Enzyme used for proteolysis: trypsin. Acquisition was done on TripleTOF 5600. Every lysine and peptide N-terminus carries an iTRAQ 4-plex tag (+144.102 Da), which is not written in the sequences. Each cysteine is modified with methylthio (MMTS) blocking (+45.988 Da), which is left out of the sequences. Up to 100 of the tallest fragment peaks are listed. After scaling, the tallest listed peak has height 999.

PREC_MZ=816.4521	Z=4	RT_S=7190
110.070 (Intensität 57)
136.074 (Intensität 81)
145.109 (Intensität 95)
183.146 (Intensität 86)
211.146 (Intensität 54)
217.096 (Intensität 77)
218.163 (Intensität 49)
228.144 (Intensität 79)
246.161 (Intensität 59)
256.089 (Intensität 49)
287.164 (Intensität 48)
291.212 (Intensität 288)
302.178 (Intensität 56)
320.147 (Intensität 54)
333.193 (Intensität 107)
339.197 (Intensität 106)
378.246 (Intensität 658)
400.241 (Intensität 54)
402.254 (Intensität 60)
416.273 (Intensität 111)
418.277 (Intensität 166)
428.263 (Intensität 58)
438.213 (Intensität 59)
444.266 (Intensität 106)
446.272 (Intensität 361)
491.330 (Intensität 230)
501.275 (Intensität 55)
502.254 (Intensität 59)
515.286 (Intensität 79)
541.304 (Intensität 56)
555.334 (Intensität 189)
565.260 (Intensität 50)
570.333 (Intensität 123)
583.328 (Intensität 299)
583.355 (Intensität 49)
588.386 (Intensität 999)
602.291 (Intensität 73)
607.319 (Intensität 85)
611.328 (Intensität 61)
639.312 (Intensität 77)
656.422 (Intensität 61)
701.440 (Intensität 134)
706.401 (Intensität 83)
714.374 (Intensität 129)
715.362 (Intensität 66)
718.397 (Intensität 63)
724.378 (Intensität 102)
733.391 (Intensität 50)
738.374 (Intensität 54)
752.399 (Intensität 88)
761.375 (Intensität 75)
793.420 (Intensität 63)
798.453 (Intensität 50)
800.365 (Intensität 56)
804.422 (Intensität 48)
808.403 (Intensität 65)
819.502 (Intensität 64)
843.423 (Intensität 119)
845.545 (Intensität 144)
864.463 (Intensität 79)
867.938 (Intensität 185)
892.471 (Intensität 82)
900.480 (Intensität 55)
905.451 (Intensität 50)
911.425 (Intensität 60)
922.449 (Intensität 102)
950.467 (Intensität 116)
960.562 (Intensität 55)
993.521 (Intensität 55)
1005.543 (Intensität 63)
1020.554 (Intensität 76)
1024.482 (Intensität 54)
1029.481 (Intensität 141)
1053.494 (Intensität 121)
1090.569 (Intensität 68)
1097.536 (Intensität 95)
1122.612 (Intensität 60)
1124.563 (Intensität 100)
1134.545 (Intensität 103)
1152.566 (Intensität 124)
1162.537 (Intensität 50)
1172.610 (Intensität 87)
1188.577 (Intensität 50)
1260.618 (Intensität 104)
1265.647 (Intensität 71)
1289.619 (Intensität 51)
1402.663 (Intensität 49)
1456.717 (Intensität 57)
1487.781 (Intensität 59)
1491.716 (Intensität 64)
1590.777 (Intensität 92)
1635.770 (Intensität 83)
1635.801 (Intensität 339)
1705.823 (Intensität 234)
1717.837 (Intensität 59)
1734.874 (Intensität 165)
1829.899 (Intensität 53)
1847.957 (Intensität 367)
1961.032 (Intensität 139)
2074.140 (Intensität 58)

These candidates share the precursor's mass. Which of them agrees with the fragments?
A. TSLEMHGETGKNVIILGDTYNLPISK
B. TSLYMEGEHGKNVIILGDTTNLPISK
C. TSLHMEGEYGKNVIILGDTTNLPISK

Answer: C, TSLHMEGEYGKNVIILGDTTNLPISK. Tally of matched b and y ions: 10 for A, 15 for B and 19 for C.

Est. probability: 99%
Fragment assignments:
110.07	imm(H)
136.07	imm(Y)
145.11	whole tag
211.15	internal LP
218.16	a1
246.16	b1
291.21	y1
333.19	b2
378.25	y2
418.28	a3
428.26	b3-H2O
444.27	internal GKN
446.27	b3
491.33	y3
555.33	a4
583.33	b4
588.39	y4
714.37	b5
761.38	b11^2+
843.42	b6
867.94	b13^2+
892.47	b22^3+
1029.48	b8
1172.61	y10-NH3
1635.80	b12
1717.84	b13-NH3
1734.87	b13
1847.96	b14
1961.03	b15
2074.14	b16